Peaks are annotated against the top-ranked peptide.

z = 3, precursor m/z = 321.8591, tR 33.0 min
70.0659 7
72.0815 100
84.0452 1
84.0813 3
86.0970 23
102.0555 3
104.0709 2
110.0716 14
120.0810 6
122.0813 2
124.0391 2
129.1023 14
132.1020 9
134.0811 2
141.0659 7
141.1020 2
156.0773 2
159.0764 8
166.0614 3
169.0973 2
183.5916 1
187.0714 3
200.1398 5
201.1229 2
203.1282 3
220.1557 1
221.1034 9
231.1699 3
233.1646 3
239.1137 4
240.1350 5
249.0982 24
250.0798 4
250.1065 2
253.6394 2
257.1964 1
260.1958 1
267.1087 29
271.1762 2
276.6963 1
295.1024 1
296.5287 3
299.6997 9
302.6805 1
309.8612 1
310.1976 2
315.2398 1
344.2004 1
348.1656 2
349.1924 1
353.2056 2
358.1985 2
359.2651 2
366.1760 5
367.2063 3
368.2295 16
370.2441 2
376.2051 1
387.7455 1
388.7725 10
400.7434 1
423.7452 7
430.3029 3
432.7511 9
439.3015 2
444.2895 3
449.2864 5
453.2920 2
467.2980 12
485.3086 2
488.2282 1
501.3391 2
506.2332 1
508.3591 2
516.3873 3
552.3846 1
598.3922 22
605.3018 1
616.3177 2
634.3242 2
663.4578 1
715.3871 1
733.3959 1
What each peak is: 132.1020 (y1+), 231.1699 (y2+), 359.2651 (y3+), 430.3029 (y4+), 501.3391 (y5+), 598.3922 (y6+), 299.6997 (y6++), 368.2295 (y7++), 432.7511 (y8++), 366.1760 (b3+), 183.5916 (b3++), 605.3018 (b6+), 733.3959 (b7+), 367.2063 (b7++), 423.7452 (y8-H2O++), 348.1656 (b3-H2O+), 715.3871 (b7-H2O+), 358.1985 (b7-H2O++), 201.1229 (a2+), 141.1020 (int(PA-CO)), 169.0973 (int(PA)), 200.1398 (int(AK)), 239.1137 (int(EH-CO)), 240.1350 (int(PAA)), 249.0982 (int(EH-H2O)), 267.1087 (int(EH)), 271.1762 (int(AAK)), 370.2441 (int(AAKV)), 467.2980 (int(PAAKV)), 70.0659 (immonium P), 72.0815 (immonium V), 84.0452 (immonium E-H2O), 84.0813 (immonium K-NH3), 86.0970 (immonium L/I), 102.0555 (immonium E), 110.0716 (immonium H)
Suggested sequence: VEHPAAKVL
Probability: 0.99
Lower-ranked matches: n/a
Modifications: none
Formula: C44H74N12O12
Precursor mass error: +0.6 ppm
Protein: T-complex protein 1 subunit alpha (TCP1, P17987)
Residues: 67-75
Observed mass: 962.555 Da
Order not fixed by the main ion series: none

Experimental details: The sample was sourced from Homo sapiens. The study asks how the aminopeptidase ERAP2 shapes the peptide repertoire presented by HLA-B*40:02, an MHC class I allele linked to ankylosing spondylitis. HLA-B*40:02-bound peptides from wild-type and CRISPR ERAP2-knockout C1R-B*40:02 transfectant cells were compared by label-free quantitative LC-MS/MS, with three independent preparations per cell line. Sample details: strain: HMy2.C1R transfected with HLA-B*40:02; material: B lymphoblastoid cells; extract: HLA class I-bound peptides (W6/32 immunoaffinity, acid elution). The experiment did not involve protease digestion of the sample. Instrument: Q Exactive (fragmentation by HCD).